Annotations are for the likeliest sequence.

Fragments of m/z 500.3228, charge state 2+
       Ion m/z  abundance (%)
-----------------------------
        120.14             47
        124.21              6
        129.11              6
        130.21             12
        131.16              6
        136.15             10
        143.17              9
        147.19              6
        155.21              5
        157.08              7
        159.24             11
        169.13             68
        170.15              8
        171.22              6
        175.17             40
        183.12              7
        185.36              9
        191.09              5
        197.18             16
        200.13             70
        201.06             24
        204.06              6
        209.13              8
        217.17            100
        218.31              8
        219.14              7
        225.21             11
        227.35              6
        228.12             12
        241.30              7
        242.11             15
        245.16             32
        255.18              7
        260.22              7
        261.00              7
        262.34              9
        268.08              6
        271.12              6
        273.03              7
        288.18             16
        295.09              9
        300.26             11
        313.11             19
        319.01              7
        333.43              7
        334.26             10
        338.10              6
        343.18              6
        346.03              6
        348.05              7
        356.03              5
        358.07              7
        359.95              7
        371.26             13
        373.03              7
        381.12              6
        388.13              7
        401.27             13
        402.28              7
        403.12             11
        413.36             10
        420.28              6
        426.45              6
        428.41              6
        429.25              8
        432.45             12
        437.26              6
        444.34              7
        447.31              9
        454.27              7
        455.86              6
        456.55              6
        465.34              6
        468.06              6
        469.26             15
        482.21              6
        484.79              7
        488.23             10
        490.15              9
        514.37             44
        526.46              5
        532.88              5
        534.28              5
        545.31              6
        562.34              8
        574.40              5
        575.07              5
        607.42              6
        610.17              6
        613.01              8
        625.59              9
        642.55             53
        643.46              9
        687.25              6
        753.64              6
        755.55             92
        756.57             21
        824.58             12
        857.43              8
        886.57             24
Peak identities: 175.17 y1 +R | 288.18 y2 +L | 401.27 y3 +L | 514.37 y4 +L | 642.55 y5 +Q | 755.55 y6 +L | 886.57 y7 +M | 245.16 b2 +LM | 157.08 y1-H2O | 469.26 b4-NH3 | 217.17 a2 | 643.46 y5 M+1 | 756.57 y6 M+1
Shortlist:
1. LMLQLLLR (prob. 99%)
Modifications: none; Calculated monoisotopic mass: 998.6311 Da; Precursor mass error: -0.0 ppm; Cleavages seen: 7 of 7; Neutral mass: 998.631 Da

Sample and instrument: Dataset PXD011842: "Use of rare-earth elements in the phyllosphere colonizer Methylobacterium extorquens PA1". Material from Methylorubrum extorquens PA1 was analysed. Conditions of this sample: strain: PA1; material: bacterial cells. The digestion used trypsin. Instrument: Orbitrap Fusion; fragmentation: HCD. Fragment tolerance: 0.5 m/z.